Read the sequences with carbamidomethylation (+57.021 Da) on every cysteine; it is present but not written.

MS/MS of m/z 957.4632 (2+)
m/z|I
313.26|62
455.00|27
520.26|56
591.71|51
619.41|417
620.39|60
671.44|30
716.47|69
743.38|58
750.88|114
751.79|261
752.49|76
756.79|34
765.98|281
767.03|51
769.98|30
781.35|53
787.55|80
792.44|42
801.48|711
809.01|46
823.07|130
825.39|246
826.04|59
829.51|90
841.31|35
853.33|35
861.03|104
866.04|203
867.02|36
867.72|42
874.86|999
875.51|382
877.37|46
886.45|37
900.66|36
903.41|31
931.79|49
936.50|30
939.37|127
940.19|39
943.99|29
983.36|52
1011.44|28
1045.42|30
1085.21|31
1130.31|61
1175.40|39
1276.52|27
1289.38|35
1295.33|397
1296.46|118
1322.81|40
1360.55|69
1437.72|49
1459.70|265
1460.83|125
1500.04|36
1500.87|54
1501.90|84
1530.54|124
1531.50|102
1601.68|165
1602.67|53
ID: RAEYVPITDDEAVAAFF
Confidence: 0.99
Not ruled out: none found
Formula: C88H128N20O28; Precursor mass error: -4.6 ppm; Explained intensity: 60%; Bonds covered: 11 of 16; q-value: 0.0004; Measured neutral mass: 1912.912 Da; Termini: one end was not made by the enzyme; Stretches of unproven order: R1-Y4, T8-D9, D10-E11
Ion assignments: y2 313.26; y4 455.00; b4 520.26; b5 619.41; b5 13C 620.39; b6 716.47; b14++ 765.98; b15++ or a7 801.48; b7 829.51; b16-H2O++ 866.04; b16++ 874.86; b9 1045.42; b11 1289.38; y12 1295.33; y12 13C 1296.46; b12 1360.55; b13 1459.70; b13 13C 1460.83; b14 1530.54; b14 13C 1531.50; b15 1601.68; b15 13C 1602.67

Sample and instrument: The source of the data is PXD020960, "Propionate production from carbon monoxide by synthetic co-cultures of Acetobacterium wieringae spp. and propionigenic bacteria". The study's record names Acetobacterium wieringae and Anaerotignum neopropionicum DSM 3847. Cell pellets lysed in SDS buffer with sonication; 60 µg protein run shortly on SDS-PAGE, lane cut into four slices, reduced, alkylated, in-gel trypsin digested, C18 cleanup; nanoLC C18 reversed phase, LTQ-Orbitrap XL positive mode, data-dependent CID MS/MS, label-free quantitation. Conditions of this sample: strain: Acetobacterium wieringae strain JM + Anaerotignum neopropionicum DSM 3847; material: cell pellet; treatment: carbon monoxide with 20 mM acetate; medium: basal medium with 1 mM formate, 0.1 g/L yeast extract, 20 mM acetate, CO/N2/CO2 (50:30:20) headspace; time: day 4; extract: SDS lysate, in-gel trypsin digest; fraction: gel slice 2. The protease used was trypsin. The spectra were recorded with CID fragmentation. Fragments were measured at unit resolution, so match them within 0.5 m/z.